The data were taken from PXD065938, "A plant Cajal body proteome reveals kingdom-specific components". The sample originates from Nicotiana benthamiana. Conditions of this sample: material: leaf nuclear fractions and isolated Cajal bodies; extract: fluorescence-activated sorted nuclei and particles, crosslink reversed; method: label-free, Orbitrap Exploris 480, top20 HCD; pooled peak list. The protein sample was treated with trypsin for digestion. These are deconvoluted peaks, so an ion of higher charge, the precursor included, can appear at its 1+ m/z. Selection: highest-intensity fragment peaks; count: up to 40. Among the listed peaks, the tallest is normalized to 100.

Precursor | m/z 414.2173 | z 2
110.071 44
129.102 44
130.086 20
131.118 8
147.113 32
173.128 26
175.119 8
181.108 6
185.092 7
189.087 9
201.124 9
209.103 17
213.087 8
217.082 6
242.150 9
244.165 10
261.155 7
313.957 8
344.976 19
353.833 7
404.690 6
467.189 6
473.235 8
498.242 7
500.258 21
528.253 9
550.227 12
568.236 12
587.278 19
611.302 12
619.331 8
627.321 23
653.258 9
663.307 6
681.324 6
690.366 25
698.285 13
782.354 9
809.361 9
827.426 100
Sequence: HAEETLK (firm, 99%)
PTMs: none | Chemical formula: C35H58N10O13 | Precursor mass error: +1.9 ppm | Explained intensity: 54% | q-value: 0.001 | Observed mass: 826.420 Da
Marked peaks:
110.071 44 imm. H
129.102 44 y1-H2O+
130.086 20 y1-NH3+
131.118 8 ?
147.113 32 y1+
173.128 26 ?
175.119 8 ?
181.108 6 a2+
185.092 7 ?
189.087 9 ?
201.124 9 ?
209.103 17 b2+
213.087 8 ?
217.082 6 ?
242.150 9 ?
244.165 10 ?
261.155 7 ?
313.957 8 ?
344.976 19 ?
353.833 7 ?
404.690 6 ?
467.189 6 b4+
473.235 8 ?
498.242 7 ?
500.258 21 ?
528.253 9 ?
550.227 12 b5-H2O+
568.236 12 b5+
587.278 19 ?
611.302 12 ?
619.331 8 y5+
627.321 23 ?
653.258 9 ?
663.307 6 b6-H2O+
681.324 6 b6+
690.366 25 y6+
698.285 13 ?
782.354 9 ?
809.361 9 ?
827.426 100 precursor+